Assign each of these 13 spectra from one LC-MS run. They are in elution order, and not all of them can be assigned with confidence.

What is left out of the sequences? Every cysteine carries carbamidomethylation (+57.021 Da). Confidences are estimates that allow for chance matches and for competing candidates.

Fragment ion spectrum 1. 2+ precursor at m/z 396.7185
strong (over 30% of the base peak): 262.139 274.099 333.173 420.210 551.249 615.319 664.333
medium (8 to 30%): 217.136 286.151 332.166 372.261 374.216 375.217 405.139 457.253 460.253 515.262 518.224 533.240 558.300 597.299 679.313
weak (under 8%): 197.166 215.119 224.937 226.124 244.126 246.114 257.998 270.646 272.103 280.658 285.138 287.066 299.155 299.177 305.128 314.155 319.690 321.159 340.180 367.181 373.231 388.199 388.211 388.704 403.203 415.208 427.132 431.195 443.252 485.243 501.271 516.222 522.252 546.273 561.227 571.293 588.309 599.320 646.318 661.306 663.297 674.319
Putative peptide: KLMSADK
Match confidence: confident, 99%
Could also be: none close
Modifications: none
Backbone bonds with an ion: 6 of 6
From protein: GDP-L-fucose synthase (fcl, A0A0H3C5H3)
Position in protein: 289-295
Precursor neutral mass: 791.422 Da
Ion assignments: {"244.126": "y2-H2O", "262.139": "y2", "314.155": "LMS-H2O internal", "332.166": "LMS internal", "333.173": "y3", "373.231": "b3", "388.199": "precursor-NH3²⁺", "403.203": "LMSA internal", "420.210": "y4", "460.253": "b4", "533.240": "y5-H2O", "551.249": "y5", "646.318": "b6", "664.333": "y6"}

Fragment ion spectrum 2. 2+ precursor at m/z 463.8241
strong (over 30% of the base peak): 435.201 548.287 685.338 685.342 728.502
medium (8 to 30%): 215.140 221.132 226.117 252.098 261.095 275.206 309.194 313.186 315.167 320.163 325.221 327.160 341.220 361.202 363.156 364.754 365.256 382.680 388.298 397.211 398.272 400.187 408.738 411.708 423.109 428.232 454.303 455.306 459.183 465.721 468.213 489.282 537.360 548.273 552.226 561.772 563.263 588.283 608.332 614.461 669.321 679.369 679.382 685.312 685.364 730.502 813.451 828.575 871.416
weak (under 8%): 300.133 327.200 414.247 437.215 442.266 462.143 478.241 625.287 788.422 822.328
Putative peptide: VVNIILKK
Match confidence: probable, 90%
Could also be: none close
Modifications: none
Backbone bonds with an ion: 4 of 7
From protein: TonB-dependent outer membrane receptor (CCNA_02106, A0A0H3C874)
Position in protein: 156-163
Precursor neutral mass: 925.634 Da
Ion assignments: {"275.206": "y2", "313.186": "b3", "364.754": "y6²⁺", "388.298": "y3", "455.306": "precursor-NH3²⁺", "614.461": "y5", "728.502": "y6"}
Further peaks fit a co-eluting peptide: GWHLMER (2+), giving y3 435.201, y4 548.287, b5 625.287, y5 685.342

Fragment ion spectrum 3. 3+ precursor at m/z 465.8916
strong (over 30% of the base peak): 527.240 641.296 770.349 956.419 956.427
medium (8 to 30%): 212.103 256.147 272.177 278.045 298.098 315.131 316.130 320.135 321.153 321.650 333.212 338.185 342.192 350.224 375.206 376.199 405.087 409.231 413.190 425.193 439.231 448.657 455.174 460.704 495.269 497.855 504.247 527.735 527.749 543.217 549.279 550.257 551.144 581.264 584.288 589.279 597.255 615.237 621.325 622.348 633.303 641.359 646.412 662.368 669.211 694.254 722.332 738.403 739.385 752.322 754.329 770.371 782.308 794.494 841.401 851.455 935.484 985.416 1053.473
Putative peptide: ATGLPWEHEAER
Match confidence: probable, 90%
Could also be: none close
Modifications: none
Backbone bonds with an ion: 3 of 11
From protein: Glutamate racemase (murI, A0A0H3CCL4)
Position in protein: 109-120
Precursor neutral mass: 1394.653 Da
Ion assignments: {"212.103": "b3-H2O", "321.153": "y5²⁺", "527.240": "y8²⁺", "641.296": "y5", "956.419": "y7", "1053.473": "y8"}

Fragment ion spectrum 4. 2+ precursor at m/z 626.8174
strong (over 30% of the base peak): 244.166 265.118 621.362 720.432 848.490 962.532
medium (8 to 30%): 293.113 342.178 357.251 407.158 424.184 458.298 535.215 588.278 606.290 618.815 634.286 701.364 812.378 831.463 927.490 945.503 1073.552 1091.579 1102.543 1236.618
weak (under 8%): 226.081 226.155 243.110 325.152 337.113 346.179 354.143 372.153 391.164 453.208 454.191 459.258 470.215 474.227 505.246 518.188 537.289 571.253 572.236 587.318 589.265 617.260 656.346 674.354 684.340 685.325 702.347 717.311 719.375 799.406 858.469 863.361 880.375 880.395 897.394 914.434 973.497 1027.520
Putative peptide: TYVERVGDASR
Match confidence: possible, 60%
Could also be: none of these - possible, 40%
Precursor neutral mass: 1251.620 Da
Ion assignments: {"265.118": "b2", "346.179": "b3-H2O", "505.246": "y5"}

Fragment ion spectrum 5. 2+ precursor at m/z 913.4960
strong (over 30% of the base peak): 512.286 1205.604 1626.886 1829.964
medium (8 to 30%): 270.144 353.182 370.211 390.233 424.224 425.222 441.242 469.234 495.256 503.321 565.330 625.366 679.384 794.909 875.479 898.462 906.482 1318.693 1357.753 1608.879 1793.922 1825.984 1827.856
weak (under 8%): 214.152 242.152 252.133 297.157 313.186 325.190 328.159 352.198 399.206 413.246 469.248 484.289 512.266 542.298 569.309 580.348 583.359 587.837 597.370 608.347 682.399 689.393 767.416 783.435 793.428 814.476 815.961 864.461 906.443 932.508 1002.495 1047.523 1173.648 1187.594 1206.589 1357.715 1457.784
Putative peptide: AQPATPSPVIAPVSTAYR
Match confidence: probable, 90%
Could also be: none close
Modifications: none
Backbone bonds with an ion: 6 of 17
From protein: Major facilitator superfamily transporter (CCNA_02570, A0A0H3CAV4)
Position in protein: 2-19
Precursor neutral mass: 1824.977 Da
Ion assignments: {"297.157": "b3", "469.234": "b5", "679.384": "y13²⁺", "793.428": "y7", "864.461": "y8", "1173.648": "y11", "1357.753": "y13", "1608.879": "y16-H2O", "1626.886": "y16", "1825.984": "precursor"}

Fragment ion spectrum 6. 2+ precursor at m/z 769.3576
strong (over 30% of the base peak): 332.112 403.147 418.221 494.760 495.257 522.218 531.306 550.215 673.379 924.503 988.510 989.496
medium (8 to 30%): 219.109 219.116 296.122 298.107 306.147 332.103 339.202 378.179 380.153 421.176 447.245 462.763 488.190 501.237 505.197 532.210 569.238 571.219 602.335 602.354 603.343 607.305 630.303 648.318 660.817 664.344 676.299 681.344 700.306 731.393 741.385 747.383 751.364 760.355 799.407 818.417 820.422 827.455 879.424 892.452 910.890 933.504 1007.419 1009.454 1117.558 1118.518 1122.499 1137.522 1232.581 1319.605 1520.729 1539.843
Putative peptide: AFSDEPAM(ox)AAIGWR
Match confidence: confident, 99%
Could also be: none close
Modifications: oxidation on M8
Backbone bonds with an ion: 9 of 13
From protein: Methylcrotonyl-CoA carboxylase biotin-containing subunit (CCNA_02250, A0A0H3C9X8)
Position in protein: 456-469
Precursor neutral mass: 1536.701 Da
Ion assignments: {"219.116": "b2", "306.147": "b3", "332.112": "SDE internal", "418.221": "y3", "421.176": "b4", "494.760": "y9²⁺", "495.257": "y9²⁺ 13C", "531.306": "y4", "532.210": "b5-H2O", "550.215": "b5", "602.335": "y5", "673.379": "y6", "700.306": "b7-H2O", "760.355": "precursor-H2O²⁺", "820.422": "y7", "827.455": "y8-CH4SO", "988.510": "y9", "1007.419": "b10", "1117.558": "y10", "1232.581": "y11", "1319.605": "y12"}

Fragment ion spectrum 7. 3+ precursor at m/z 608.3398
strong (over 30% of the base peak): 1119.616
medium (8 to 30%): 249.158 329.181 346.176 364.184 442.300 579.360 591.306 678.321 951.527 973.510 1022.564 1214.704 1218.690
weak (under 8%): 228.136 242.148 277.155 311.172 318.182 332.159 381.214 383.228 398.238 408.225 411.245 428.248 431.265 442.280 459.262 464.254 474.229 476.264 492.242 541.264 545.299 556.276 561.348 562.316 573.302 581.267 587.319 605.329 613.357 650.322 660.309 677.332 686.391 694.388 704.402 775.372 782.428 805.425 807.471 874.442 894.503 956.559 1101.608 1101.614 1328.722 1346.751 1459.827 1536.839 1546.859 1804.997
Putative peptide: IYSLQVPAGSLDHPVVK
Match confidence: confident, 99%
Could also be: none close
Modifications: none
Backbone bonds with an ion: 12 of 16
From protein: Carboxypeptidase Q (CCNA_02627, A0A0H3CB13)
Position in protein: 355-371
Precursor neutral mass: 1821.998 Da
Ion assignments: {"228.136": "QV internal", "242.148": "LQ internal", "249.158": "a2", "277.155": "b2", "311.172": "SLQ-H2O internal", "329.181": "SLQ internal", "346.176": "b3-H2O", "364.184": "b3", "428.248": "SLQV internal", "442.300": "y4", "459.262": "b4-H2O", "476.264": "y9²⁺", "492.242": "YSLQ internal", "541.264": "PAGSLD internal", "579.360": "y5", "587.319": "b5-H2O", "605.329": "b5", "686.391": "b6-H2O", "694.388": "y6", "704.402": "b6", "807.471": "y7", "894.503": "y8", "951.527": "y9", "1022.564": "y10", "1101.608": "y11-H2O", "1119.616": "y11", "1218.690": "y12", "1328.722": "y13-H2O", "1346.751": "y13", "1459.827": "y14", "1546.859": "y15"}

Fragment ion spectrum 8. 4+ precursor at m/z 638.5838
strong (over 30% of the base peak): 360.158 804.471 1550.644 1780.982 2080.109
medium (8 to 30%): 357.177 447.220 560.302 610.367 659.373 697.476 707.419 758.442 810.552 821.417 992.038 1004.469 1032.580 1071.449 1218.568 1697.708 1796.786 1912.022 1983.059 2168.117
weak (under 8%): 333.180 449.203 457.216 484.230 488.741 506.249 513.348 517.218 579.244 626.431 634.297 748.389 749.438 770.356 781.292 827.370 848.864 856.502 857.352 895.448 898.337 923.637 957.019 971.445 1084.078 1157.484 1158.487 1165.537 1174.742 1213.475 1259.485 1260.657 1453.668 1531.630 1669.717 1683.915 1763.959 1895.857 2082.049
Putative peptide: ATDPSPAMPGEGEHHNLLALIKPR
Match confidence: confident, 99%
Could also be: none close
Modifications: none
Backbone bonds with an ion: 13 of 23
From protein: Small-conductance mechanosensitive channel (mcsS, A0A0H3CDV2)
Position in protein: 290-313
Precursor neutral mass: 2550.306 Da
Ion assignments: {"513.348": "y4", "626.431": "y5", "697.476": "y6", "749.438": "y13²⁺", "810.552": "y7", "923.637": "y8", "992.038": "y18²⁺", "1084.078": "y20²⁺", "1174.742": "y10", "1683.915": "y15", "1763.959": "y16-NH3", "1780.982": "y16", "1912.022": "y17", "1983.059": "y18", "2080.109": "y19"}
Further peaks fit a co-eluting peptide: HRPDYTPHVDCGDFVVVINADK (4+), giving y4 447.220, b4 506.249, y5 560.302, y6 659.373, y7 758.442, b6 770.356, b8 1004.469, b10 1218.568, b13 1550.644, b14 1697.708, b15 1796.786, b16 1895.857

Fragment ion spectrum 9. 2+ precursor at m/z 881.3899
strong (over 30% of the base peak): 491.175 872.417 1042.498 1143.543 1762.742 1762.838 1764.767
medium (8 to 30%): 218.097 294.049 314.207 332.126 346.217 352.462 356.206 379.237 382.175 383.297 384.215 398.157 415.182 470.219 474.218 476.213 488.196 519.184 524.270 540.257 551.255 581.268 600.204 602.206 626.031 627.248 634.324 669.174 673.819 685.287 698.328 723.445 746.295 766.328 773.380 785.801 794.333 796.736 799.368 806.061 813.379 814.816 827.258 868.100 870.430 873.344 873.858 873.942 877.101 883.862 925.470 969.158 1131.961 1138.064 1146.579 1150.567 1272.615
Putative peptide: MGGNMGATGSVTFNFDR
Match confidence: probable, 90%
Could also be: none close
Modifications: none
Backbone bonds with an ion: 6 of 16
From protein: Probable transcriptional regulatory protein CCNA_03352 (CCNA_03352, B8H462)
Position in protein: 119-135
Precursor neutral mass: 1760.765 Da
Ion assignments: {"218.097": "a3", "491.175": "b5", "551.255": "y4", "602.206": "b7-NH3", "698.328": "y5", "799.368": "y6", "1042.498": "y9", "1143.543": "y10"}

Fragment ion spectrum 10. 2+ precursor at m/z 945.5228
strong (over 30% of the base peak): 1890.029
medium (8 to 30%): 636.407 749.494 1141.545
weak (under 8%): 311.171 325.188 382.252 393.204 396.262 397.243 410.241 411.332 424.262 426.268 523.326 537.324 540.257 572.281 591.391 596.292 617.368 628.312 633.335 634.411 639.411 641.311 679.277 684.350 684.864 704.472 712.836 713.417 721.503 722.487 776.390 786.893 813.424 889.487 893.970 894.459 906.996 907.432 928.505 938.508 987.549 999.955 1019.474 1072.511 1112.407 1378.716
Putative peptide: LPNVVLLPHMGSATVEGR
Match confidence: probable, 90%
Could also be: none close
Modifications: none
Backbone bonds with an ion: 6 of 17
From protein: Gluconate 2-dehydrogenase/glyoxylate reductase/hydroxypyruvate reductase (CCNA_03838, A0A0H3CE75)
Position in protein: 282-299
Precursor neutral mass: 1889.031 Da
Ion assignments: {"311.171": "PNV internal", "325.188": "b3", "410.241": "PNVV internal", "523.326": "b5", "636.407": "b6", "721.503": "a7", "749.494": "b7", "776.390": "y8", "907.432": "y9", "1141.545": "y11", "1890.029": "precursor"}

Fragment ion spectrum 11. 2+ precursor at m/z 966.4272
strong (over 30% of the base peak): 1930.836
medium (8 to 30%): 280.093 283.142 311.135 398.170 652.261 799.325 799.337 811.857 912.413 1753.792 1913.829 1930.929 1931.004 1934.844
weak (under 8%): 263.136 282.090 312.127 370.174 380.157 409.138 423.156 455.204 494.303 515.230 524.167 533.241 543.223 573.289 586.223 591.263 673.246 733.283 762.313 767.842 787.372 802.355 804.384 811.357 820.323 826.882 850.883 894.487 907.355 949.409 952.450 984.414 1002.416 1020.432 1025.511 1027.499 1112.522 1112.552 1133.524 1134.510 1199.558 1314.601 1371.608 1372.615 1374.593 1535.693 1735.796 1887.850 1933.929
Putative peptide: FYSYGDSSLLFKDETC
Match confidence: confident, 99%
Could also be: none close
Modifications: only the fixed ones
Backbone bonds with an ion: 14 of 15
From protein: S-adenosylmethionine:tRNA ribosyltransferase-isomerase (queA, B8GVF3)
Position in protein: 351-366
Precursor neutral mass: 1930.840 Da
Ion assignments: {"280.093": "y2", "283.142": "a2", "311.135": "b2", "370.174": "a3", "380.157": "b3-H2O", "398.170": "b3", "409.138": "y3", "524.167": "y4", "543.223": "b4-H2O", "652.261": "y5", "733.283": "b6", "767.842": "y13²⁺", "799.325": "y6", "802.355": "y14-H2O²⁺", "811.357": "y14²⁺", "820.323": "b7", "826.882": "b14²⁺", "907.355": "b8", "912.413": "y7", "1002.416": "b9-H2O", "1020.432": "b9", "1025.511": "y8", "1112.522": "y9", "1133.524": "b10", "1199.558": "y10", "1314.601": "y11", "1371.608": "y12", "1372.615": "y12 13C", "1735.796": "b15-H2O", "1753.792": "b15"}

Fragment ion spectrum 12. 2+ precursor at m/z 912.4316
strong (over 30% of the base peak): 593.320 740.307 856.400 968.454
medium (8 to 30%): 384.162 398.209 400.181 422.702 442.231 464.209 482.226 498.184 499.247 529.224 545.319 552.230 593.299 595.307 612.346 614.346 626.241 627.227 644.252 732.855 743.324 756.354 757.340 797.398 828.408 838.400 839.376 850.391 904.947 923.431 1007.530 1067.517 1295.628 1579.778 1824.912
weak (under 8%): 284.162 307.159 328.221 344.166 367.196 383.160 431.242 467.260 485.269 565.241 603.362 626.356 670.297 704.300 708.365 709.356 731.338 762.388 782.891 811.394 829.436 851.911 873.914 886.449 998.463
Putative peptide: DELGNDLVPDYMTSVR
Match confidence: probable, 90%
Could also be: none close
Modifications: none
Backbone bonds with an ion: 5 of 15
From protein: L-sorbosone dehydrogenase (CCNA_00817, A0A0H3C4N5)
Position in protein: 284-299
Precursor neutral mass: 1822.849 Da
Ion assignments: {"400.181": "LGND internal", "442.231": "NDLV internal", "529.224": "b5", "626.241": "b6-H2O", "627.227": "b6-NH3", "644.252": "b6", "740.307": "b7-NH3", "757.340": "b7", "828.408": "a8", "838.400": "b8-H2O", "839.376": "b8-NH3", "856.400": "b8", "968.454": "y8", "1067.517": "y9", "1295.628": "y11", "1579.778": "y14"}

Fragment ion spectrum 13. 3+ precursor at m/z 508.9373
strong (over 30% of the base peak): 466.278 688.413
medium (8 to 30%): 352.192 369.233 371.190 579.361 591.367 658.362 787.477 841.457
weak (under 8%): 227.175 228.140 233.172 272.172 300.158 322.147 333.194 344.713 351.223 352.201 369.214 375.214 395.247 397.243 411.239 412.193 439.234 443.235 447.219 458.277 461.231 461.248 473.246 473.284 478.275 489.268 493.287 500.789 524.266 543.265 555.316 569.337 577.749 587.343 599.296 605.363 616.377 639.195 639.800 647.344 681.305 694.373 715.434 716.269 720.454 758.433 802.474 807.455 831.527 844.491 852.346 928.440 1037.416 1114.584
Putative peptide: LADIAAEFDLPPPR
Match confidence: probable, 90%
Could also be: none close
Modifications: none
Backbone bonds with an ion: 6 of 13
From protein: Ribose-5-phosphate isomerase A (rpiA, B8GYT0)
Position in protein: 147-160
Precursor neutral mass: 1523.790 Da
Ion assignments: {"272.172": "y2", "300.158": "b3", "352.201": "y3-NH3", "466.278": "y4", "555.316": "b6", "579.361": "y5", "841.457": "y7", "928.440": "b9-H2O"}

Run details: Taxonomy: Caulobacter vibrioides NA1000. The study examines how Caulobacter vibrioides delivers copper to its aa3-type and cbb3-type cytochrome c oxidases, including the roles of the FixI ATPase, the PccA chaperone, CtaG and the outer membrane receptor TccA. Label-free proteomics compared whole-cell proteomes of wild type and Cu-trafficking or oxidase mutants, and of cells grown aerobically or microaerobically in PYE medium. Sample details: strain: NA1000; material: whole cells. Proteins were proteolysed with trypsin. Instrument used: timsTOF Pro.